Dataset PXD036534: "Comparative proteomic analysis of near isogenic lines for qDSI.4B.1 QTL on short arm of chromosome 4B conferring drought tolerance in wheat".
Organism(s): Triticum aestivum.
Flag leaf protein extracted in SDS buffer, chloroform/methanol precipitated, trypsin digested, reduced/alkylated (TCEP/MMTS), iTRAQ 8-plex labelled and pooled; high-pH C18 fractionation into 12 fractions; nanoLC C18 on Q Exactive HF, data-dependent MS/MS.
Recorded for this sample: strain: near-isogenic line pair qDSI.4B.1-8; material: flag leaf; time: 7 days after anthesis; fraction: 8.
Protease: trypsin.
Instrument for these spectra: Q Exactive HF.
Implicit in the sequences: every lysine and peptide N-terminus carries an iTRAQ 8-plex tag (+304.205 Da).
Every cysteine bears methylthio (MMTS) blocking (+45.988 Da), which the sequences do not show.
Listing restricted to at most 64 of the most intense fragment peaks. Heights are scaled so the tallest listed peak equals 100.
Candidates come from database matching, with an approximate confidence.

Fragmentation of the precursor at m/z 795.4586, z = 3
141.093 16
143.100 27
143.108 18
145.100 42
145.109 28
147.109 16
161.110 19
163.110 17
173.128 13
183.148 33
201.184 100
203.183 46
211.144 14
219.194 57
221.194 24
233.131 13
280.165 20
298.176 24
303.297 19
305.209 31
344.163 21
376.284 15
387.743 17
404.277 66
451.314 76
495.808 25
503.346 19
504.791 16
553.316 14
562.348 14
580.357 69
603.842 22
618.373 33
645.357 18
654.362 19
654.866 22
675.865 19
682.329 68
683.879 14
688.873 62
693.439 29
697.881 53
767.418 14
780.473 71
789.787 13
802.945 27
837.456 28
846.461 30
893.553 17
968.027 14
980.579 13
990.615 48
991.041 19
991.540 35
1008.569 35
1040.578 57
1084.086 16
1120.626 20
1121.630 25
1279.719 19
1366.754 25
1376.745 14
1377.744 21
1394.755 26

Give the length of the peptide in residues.
Peptide length = 16 residues.

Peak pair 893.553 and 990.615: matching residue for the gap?
The gap amounts to 97.062; the matching residue is proline (P) at residue mass 97.053.

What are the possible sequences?
VVDRYAPTTSPLSIEK
Confidence: confident
Competing matches: none in contention

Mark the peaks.
183.148 is PL-28 internal, 211.144 is PL internal, 280.165 is SPL-18 internal, 298.176 is SPL internal, 305.209 is intact tag, 376.284 is a1, 387.743 is b4^2, 404.277 is b1, 451.314 is y1, 495.808 is y6^2, 503.346 is b2, 504.791 is b6^2, 553.316 is b7^2, 562.348 is y2-18, 580.357 is y2, 603.842 is b8^2, 618.373 is b3, 645.357 is b9-18^2, 654.362 is b9^2, 654.866 is b9^2 isotope, 688.873 is b10-18^2, 693.439 is y3, 697.881 is b10^2, 780.473 is y4, 789.787 is parent-17^3, 802.945 is b12^2, 837.456 is b13-18^2, 846.461 is b13^2, 893.553 is y5, 980.579 is a6, 990.615 is y6, 991.041 is y15^2, 991.540 is b6-17, 1008.569 is b6, 1279.719 is y9, 1366.754 is a10, 1376.745 is b10-18, 1377.744 is b10-18 isotope, 1394.755 is b10

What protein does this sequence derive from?
Glutathione peroxidase (CFC21_088681, A0A9R1LBY0), residues 145 to 160; it is shared, with other genes numbering 6.

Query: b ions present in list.
b1, b2, b3, b4, b6, b7, b8, b9, b10, b12 and b13.